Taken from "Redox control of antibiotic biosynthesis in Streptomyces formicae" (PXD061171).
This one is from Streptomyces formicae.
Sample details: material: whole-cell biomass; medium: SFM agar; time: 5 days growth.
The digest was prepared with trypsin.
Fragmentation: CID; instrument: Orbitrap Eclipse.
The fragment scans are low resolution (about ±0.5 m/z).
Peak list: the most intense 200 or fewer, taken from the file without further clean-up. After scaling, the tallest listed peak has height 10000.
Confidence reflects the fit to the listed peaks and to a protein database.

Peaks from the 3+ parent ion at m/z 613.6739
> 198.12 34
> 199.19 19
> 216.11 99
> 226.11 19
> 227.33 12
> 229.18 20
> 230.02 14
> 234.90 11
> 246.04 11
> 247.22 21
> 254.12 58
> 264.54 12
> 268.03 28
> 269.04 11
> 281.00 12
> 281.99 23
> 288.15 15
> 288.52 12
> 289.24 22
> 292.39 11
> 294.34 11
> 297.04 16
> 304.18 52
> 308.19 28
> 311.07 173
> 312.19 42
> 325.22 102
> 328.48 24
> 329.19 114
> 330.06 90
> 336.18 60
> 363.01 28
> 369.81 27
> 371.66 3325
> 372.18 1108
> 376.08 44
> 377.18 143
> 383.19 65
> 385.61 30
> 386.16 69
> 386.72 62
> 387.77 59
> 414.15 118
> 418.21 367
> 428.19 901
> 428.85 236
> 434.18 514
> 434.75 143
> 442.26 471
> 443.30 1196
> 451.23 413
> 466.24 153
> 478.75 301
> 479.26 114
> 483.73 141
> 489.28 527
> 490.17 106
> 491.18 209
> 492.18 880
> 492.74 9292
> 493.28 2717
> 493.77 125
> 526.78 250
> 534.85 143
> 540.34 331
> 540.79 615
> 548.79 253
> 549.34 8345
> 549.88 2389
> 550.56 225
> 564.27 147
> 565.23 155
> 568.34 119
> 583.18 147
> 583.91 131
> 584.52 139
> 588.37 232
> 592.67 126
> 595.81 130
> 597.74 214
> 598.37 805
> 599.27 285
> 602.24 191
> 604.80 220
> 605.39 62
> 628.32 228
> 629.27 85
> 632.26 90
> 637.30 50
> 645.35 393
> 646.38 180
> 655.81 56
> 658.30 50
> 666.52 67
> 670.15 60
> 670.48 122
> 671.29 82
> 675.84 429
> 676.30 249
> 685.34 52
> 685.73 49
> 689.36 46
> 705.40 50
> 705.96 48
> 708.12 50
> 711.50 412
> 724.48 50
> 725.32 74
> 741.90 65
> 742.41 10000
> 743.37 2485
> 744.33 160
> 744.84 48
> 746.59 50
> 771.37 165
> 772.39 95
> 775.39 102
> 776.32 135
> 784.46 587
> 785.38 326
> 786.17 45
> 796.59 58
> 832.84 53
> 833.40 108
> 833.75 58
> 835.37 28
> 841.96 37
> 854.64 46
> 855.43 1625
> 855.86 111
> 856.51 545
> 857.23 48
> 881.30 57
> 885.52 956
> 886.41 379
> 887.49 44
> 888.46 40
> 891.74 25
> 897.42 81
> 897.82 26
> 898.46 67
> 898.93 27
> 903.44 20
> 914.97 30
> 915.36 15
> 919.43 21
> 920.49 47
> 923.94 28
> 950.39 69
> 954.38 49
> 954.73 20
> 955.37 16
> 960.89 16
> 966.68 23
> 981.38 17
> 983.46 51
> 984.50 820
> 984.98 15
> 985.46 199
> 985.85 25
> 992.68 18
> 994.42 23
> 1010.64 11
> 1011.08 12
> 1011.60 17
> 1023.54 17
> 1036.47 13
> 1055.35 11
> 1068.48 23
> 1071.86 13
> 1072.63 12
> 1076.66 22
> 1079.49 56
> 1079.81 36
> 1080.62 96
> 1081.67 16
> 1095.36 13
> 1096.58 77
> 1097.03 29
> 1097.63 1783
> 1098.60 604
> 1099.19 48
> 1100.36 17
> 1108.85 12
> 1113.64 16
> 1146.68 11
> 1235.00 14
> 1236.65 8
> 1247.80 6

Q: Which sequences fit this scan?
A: (+304.21)-FFATNVLPGVANER (confidence 99%)

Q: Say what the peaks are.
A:
742.41	y(7)
492.74	b(6)^2+
549.34	b(7)^2+
371.66	y(7)^2+
743.37	y(7) iso1
1097.63	b(7)
855.43	y(8)
443.30	b(5)^2+
885.52	b(5)
428.19	y(8)^2+
984.50	b(6)
1098.60	b(7) iso1
489.28	y(4)
675.84	b(10)^2+
711.50	b(11)^2+
645.35	y(6)
886.41	b(5) iso1
418.21	y(3)
540.34	b(7)-H2O^2+
588.37	y(5)
628.32	y(6)-NH3
646.38	y(6) iso1
490.17	y(4) iso1
629.27	y(6)-NH3 iso1